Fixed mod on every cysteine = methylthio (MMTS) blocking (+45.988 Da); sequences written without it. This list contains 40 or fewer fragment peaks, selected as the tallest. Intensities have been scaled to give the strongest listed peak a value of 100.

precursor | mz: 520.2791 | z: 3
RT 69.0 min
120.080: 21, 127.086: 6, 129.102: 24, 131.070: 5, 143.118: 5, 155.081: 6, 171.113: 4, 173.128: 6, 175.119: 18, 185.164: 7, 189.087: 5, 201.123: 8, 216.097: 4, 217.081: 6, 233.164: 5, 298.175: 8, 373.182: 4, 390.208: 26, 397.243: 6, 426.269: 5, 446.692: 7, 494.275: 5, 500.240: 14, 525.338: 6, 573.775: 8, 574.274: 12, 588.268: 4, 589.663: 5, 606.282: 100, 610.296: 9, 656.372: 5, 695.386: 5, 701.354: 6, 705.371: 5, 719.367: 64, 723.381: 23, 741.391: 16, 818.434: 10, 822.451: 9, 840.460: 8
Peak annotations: 173.128: SI-CO internal, 175.119: y1, 189.087: SE-CO internal, 201.123: SI internal, 216.097: SQ internal, 217.081: SE internal, 298.175: PSI internal, 373.182: y3-NH3, 390.208: y3, 397.243: PSIV internal, 426.269: KPSI internal, 588.268: y5-H2O, 606.282: y5, 610.296: b5-H2O, 701.354: y6-H2O, 719.367: y6, 723.381: b6-H2O, 741.391: b6, 818.434: y7, 822.451: b7-H2O, 840.460: b7
Possible sequences:
#1 EWKPSIVLSESQR, probability 90%
Monoisotopic mass: 1557.8151 Da
Precursor mass error: +0.2 ppm
Explained intensity: 69%
Bonds covered: 5 of 12
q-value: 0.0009

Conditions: Organism: Marchantia polymorpha. Digestion: trypsin. Recorded with HCD fragmentation (instrument: Orbitrap Exploris 480).